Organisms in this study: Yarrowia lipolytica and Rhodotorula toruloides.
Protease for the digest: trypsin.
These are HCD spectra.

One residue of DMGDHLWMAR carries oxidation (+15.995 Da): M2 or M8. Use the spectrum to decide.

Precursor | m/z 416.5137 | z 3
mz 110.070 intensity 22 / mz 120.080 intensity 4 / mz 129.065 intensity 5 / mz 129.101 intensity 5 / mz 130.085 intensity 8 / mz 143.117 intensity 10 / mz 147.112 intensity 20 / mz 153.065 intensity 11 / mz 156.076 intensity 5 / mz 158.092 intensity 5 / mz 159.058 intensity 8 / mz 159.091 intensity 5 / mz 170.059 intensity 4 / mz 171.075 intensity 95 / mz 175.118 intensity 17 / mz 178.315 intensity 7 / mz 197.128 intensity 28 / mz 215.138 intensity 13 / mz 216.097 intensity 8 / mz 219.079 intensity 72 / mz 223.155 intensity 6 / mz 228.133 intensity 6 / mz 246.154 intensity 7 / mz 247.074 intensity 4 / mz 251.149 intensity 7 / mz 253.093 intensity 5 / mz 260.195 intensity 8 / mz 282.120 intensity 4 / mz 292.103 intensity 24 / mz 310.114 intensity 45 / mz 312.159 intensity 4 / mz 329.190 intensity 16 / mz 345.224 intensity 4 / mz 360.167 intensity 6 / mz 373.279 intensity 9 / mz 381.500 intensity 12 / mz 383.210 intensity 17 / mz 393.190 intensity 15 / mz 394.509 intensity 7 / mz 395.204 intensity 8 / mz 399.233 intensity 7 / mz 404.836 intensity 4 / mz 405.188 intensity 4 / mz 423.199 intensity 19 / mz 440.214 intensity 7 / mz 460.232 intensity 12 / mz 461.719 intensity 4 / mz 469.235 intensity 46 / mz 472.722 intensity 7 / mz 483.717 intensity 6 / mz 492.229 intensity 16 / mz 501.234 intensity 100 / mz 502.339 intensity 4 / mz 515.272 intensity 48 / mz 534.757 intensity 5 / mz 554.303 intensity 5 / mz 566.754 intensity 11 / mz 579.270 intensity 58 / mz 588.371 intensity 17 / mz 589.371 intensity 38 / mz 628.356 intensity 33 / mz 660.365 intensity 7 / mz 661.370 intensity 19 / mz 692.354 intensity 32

Modification site M8, peptide DMGDHLWM[Oxidation]AR. It is M8, and not M2, that fits y(8)++ at 501.234, y(4) at 579.270 and y(5) at 692.354.

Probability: 0.99
Marked peaks:
y(1) 175.118
y(2) 246.154
y(3) 393.190
y(4) 579.270
y(5) 692.354
y(7)++ 472.722
y(8)++ 501.234
y(9)++ 566.754
b(2) 247.074
y(1)-NH3 158.092
y(3)-CH4SO 329.190
y(4)-CH4SO 515.272
y(5)-CH4SO 628.356
y(8)-CH4SO++ 469.235
y(8)-H2O++ 492.229
y(9)-CH4SO++ 534.757
a(2) 219.079
int. GDH 310.114
int. GDHL 423.199
immonium H 110.070
immonium W 159.091